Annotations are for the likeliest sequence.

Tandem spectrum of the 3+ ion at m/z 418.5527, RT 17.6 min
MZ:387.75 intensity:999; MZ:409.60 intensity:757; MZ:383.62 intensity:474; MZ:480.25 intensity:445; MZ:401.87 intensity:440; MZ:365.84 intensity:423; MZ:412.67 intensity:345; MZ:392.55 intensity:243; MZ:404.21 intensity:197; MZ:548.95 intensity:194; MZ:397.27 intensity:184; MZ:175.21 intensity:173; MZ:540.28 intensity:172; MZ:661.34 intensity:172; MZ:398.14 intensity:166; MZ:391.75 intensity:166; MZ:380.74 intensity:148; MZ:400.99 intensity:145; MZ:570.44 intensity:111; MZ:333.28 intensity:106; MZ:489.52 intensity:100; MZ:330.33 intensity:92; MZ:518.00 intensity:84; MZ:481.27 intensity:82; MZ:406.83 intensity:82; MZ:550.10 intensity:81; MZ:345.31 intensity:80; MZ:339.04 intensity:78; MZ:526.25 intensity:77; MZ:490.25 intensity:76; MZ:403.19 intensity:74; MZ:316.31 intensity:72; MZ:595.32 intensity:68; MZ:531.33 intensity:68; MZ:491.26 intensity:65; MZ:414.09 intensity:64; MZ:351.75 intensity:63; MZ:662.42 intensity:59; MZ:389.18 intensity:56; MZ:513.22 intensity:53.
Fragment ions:
  175.21 y1 +R
  333.28 y3 +GT
  480.25 y4 +F
  595.32 y5 +D
  330.33 b4++
  387.75 b5++ +D
  540.28 b8++ +FGT
  316.31 y3-NH3
  531.33 b8-H2O++
  412.67 parent-H2O+++
  481.27 y4 isotope
Leading candidate: [TMT6plex]-RGSEDFGTR
Confidence: 99%
Molecular formula: C49[13C]4H85N16[15N]O18
Calculated monoisotopic mass: 1252.6363 Da
Source protein: BCLAF1 and THRAP3 family member 3 (Bclaf3, A2AG58)
Protein positions: 208-216
Protein's organism: Mus musculus
Measured neutral mass: 1252.636 Da
Residues the ladder does not order: R1-E4, G7-T8

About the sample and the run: Species: Mus musculus. Enzyme: trypsin. Fragmentation was carried out by CID. Fragment m/z values are accurate only to about 0.5.